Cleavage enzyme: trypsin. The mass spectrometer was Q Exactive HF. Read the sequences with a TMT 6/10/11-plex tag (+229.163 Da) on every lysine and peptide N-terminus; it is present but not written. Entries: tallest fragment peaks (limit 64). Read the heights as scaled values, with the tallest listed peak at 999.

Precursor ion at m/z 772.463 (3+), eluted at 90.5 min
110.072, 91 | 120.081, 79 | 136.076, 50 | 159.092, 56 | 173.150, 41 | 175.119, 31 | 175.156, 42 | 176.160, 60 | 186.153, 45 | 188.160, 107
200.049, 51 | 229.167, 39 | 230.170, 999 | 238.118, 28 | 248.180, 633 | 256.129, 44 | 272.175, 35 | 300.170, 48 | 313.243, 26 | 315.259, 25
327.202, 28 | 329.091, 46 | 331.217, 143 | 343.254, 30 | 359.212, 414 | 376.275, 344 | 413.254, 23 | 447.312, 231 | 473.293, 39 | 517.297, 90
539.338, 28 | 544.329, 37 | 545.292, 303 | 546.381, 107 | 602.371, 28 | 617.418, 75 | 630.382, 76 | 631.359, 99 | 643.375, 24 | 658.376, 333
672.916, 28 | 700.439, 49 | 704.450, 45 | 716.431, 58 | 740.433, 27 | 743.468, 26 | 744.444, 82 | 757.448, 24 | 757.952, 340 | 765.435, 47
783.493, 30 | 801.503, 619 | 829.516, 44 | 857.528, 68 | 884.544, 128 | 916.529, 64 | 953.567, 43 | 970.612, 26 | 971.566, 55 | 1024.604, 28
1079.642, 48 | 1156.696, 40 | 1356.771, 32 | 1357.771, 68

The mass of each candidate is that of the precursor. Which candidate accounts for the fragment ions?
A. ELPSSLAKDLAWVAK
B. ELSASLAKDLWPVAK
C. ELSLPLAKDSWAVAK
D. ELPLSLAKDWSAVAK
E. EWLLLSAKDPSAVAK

The peptide is EWLLLSAKDPSAVAK (E). b and y ions matched in the spectrum: 4 for A, 6 for B, 5 for C, 6 for D and 16 for E.

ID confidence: very strong, 99%
Peak labels:
* 159.092 = immonium W
* 230.170 = cleaved tag
* 238.118 = int PSA-H2O
* 256.129 = int PSA
* 272.175 = int WL-CO
* 300.170 = int WL
* 331.217 = a1
* 359.212 = b1
* 376.275 = y1
* 413.254 = int WLL
* 447.312 = y2
* 473.293 = int KD
* 517.297 = a2
* 544.329 = int AKD
* 545.292 = b2
* 546.381 = y3
* 617.418 = y4
* 630.382 = a3
* 631.359 = int SAKD
* 658.376 = b3
* 672.916 = y9^2
* 700.439 = b8^2
* 704.450 = y5
* 716.431 = y10^2
* 757.952 = b9^2
* 783.493 = y6-H2O
* 801.503 = y6
* 829.516 = y12^2
* 884.544 = b5
* 916.529 = y7
* 953.567 = b6-H2O
* 1024.604 = b7-H2O